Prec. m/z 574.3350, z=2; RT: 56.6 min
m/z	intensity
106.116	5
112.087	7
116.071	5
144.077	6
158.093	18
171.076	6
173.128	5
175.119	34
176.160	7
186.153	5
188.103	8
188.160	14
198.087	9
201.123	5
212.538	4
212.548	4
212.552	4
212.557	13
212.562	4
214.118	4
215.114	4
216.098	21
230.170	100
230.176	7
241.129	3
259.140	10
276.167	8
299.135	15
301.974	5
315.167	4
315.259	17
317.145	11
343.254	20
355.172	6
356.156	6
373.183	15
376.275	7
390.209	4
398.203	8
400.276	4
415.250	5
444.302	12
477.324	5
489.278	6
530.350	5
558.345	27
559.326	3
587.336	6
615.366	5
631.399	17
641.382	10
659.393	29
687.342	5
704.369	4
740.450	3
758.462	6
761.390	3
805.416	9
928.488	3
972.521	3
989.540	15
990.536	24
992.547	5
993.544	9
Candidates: {"[+229.1629]-ITNTVNTR": "secure, 99%"}
Modified residues: a TMT 6/10/11-plex tag on the N-terminus
Theoretical neutral mass: 1146.6560 Da
Share of listed intensity explained: 60%
Bonds covered: 7 of 7
Taxon: Drosophila melanogaster
Order taken from the database: none
Peak identities:
ion	m/z
y1	175.12
y2	276.17
y3	390.21
y4	489.28
y6	704.37
y7	805.42
b1	343.25
b2	444.30
b3	558.35
b4	659.39
b5	758.46
y1-NH3	158.09
y2-NH3	259.14
y3-NH3	373.18
y6-NH3	687.34
b4-H2O	641.38
b5-H2O	740.45
a1	315.26
a3	530.35
a4	631.40
int. TNT-H2O	299.14
int. NTV	315.17
int. TNT	317.15
imm. R-NH3	112.09
tag ion	230.17

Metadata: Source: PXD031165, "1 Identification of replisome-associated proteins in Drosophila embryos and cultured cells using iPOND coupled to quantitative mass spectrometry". The sample material stems from Drosophila melanogaster. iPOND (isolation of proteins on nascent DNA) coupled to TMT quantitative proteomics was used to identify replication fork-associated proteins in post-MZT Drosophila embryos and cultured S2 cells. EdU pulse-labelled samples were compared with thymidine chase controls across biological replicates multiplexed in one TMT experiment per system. Conditions of this sample: material: whole embryos; time: 3-5 h after egg laying (post-MZT); extract: iPOND streptavidin pull-down of EdU-labelled nascent chromatin; multiplexed conditions: EdU pulse and thymidine chase replicates. Digestion protease: trypsin. Dissociation method: HCD.